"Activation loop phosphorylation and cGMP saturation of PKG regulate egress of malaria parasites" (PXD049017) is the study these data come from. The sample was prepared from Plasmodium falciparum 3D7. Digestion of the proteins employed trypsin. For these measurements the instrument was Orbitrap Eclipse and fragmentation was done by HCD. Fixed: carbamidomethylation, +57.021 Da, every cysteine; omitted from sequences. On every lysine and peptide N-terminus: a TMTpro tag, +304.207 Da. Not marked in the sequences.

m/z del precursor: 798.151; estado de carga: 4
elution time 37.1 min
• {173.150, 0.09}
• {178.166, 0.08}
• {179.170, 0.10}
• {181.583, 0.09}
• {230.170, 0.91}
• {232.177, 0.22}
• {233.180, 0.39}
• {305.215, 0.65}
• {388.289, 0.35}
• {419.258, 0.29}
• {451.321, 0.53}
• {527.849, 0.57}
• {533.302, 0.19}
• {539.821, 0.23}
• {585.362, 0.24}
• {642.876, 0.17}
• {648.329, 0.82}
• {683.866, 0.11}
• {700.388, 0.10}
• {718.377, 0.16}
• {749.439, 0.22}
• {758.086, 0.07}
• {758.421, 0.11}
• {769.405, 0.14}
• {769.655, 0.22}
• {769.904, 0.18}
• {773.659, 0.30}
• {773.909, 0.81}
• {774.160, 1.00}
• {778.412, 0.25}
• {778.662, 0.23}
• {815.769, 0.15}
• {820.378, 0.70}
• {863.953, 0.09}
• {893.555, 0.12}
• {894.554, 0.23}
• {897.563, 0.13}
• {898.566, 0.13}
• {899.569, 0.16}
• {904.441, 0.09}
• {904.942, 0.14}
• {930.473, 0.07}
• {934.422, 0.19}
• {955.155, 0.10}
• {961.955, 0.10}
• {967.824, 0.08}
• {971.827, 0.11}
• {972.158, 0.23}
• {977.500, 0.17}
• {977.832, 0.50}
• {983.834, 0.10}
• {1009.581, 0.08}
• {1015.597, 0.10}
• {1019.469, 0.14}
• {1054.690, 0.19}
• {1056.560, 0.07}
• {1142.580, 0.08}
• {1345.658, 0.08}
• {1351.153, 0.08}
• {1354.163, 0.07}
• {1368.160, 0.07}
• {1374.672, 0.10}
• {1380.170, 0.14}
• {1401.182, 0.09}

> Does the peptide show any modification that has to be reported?
Yes. To be listed: phosphorylation on S8.

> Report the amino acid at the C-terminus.
That is lysine (K).

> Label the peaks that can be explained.
451.321,y1 +K
1054.690,y4 +GNK
527.849,y4++
585.362,y5++ +D
642.876,y6++ +D
700.388,y7++ +D
419.258,b1 +N
533.302,b2 +N
648.329,b3 +D
820.378,b5 +GD
934.422,b6 +N
683.866,b7++ +K
718.377,b8-H3PO4++
904.441,b11-H3PO4++
961.955,b12-H3PO4++
1019.469,b13-H3PO4++
773.659,precursor-H3PO4++++
305.215,tag ion
773.909,precursor-H3PO4++++ M+1
774.160,precursor-H3PO4++++ M+2
904.942,b11-H3PO4++ M+1

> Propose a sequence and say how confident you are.
1. NNDGDNKS(ph)QEDDDGNKK (almost certain)

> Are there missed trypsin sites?
The chain stayed uncut after K7 and K16, which makes 2.

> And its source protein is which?
Protein PFC0760c (PFC0760c, O77384), residues 1042 to 1058.